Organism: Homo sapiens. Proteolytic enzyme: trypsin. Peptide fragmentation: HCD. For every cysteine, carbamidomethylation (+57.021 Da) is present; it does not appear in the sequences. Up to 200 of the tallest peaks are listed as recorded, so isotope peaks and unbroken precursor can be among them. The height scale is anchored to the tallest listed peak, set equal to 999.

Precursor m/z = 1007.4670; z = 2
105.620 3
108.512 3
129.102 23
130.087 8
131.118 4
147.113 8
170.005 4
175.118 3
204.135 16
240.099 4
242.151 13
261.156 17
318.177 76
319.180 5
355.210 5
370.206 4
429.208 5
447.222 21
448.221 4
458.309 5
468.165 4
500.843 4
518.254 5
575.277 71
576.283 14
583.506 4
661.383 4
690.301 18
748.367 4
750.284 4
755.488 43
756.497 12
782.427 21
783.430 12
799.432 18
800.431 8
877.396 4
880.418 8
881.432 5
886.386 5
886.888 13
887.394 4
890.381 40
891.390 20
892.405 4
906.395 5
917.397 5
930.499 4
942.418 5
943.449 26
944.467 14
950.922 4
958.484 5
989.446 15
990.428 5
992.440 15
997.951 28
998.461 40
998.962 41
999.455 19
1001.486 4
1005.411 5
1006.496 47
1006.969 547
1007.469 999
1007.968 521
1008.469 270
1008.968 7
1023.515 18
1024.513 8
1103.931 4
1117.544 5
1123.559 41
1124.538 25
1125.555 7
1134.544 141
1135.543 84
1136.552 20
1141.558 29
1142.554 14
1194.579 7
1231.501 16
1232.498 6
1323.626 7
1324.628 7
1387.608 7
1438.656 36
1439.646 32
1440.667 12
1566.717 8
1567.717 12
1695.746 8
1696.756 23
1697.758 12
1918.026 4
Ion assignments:
- 147.11: y1 +K
- 204.14: y2 +G
- 261.16: y3 +G
- 318.18: y4 +G
- 447.22: y5 +E
- 518.25: y6 +A
- 575.28: y7 +G
- 690.30: y8 +D
- 890.38: y10 +AE
- 1005.41: y11 +D
- 1231.50: y13 +PE
- 1387.61: y14 +R
- 886.39: y17^2 +QQQ
- 242.15: b2 +LQ
- 370.21: b3 +Q
- 782.43: b6 +QQR
- 1123.56: b9 +PED
- 1194.58: b10 +A
- 1323.63: b11 +E
- 1438.66: b12 +D
- 1566.72: b14 +GA
- 1695.75: b15 +E
- 129.10: y1-H2O
- 130.09: y1-NH3
- 429.21: y5-H2O
- 877.40: y17-H2O^2
- 997.95: p-H2O^2
- 998.46: p-NH3^2
- 1006.97: p^2
- 319.18: y4 13C
- 448.22: y5 13C
- 576.28: y7 13C
- 783.43: b6 13C
- 886.89: y17^2 13C
- 887.39: y17^2 13C2
- 891.39: y10 13C
- 998.96: p-NH3^2 13C
- 999.46: p-NH3^2 13C2
- 1007.47: p^2 13C
- 1007.97: p^2 13C2
- 1008.47: p^2 13C3
- 1232.50: y13 13C
- 1324.63: b11 13C
- 1567.72: b14 13C
- 1696.76: b15 13C
- 1697.76: b15 13C2
Call: LQQQQRPEDAEDGAEGGGK isolated at M+1, fairly high
Cleavages seen: 15 of 18; Source protein: RNA cytosine C(5)-methyltransferase NSUN2 (NSUN2, Q08J23); Order not fixed by the main ion series: L1-Q2, P7-E8